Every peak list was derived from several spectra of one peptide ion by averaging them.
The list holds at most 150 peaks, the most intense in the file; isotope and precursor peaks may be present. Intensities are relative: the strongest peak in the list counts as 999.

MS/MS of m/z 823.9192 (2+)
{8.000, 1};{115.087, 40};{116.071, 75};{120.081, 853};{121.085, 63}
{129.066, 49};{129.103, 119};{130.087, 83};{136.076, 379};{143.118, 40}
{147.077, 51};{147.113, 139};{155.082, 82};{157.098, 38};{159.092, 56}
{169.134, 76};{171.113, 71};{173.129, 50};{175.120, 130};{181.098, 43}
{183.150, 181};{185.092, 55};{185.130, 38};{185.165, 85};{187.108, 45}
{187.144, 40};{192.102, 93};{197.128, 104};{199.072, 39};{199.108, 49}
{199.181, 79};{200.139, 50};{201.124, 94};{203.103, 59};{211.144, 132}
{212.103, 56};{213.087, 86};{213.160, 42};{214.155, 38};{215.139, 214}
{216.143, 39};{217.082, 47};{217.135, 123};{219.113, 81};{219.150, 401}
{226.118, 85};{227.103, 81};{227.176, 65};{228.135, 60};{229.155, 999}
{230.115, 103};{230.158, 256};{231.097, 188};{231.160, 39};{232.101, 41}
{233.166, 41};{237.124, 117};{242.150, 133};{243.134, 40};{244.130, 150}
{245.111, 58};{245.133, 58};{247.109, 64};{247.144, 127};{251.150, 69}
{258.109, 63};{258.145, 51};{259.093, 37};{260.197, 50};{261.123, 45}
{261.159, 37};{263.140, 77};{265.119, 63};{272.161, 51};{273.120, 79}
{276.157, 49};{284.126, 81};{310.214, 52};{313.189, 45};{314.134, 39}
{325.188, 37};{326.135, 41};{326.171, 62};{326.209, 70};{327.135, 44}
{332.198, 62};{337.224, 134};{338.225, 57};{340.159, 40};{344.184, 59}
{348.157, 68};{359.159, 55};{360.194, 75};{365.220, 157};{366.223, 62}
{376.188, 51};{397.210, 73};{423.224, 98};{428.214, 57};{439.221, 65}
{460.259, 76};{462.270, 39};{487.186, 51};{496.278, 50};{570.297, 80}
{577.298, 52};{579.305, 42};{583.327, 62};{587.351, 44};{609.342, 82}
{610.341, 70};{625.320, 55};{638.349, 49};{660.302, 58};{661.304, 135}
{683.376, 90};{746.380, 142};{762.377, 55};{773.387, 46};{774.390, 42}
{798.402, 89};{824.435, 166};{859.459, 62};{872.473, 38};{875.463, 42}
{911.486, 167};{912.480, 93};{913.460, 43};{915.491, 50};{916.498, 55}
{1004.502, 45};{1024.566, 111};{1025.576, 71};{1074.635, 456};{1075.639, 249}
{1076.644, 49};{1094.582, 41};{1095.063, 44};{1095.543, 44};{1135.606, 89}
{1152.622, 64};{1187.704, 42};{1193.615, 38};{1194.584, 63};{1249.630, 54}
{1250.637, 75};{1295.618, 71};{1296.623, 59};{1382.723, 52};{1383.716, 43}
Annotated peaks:
147.113  y1 +K
276.157  y2 +E
423.224  y3 +F
570.297  y4 +F
683.376  y5 +L
798.402  y6 +D
911.486  y7 +L
1024.566  y8 +I
1152.622  y9 +Q
1382.723  y11 +TE
265.119  b2 +YT
129.103  y1-H2O
130.087  y1-NH3
258.145  y2-H2O
1135.606  y9-NH3
247.109  b2-H2O
348.157  b3-H2O
237.124  a2
359.159  internal TEQ
376.188  internal DLF
120.081  immonium F
136.076  immonium Y
121.085  immonium F+i
912.480  y7+i
1025.576  y8+i
1383.716  y11+i
Sequence: YTTEQILDLFFEK
Match confidence: very high
Chemical formula: C78H115N15O24; Intensity explained: 24%; Bonds covered: 10 of 12

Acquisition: The sample comes from Escherichia coli. Fragmentation: HCD.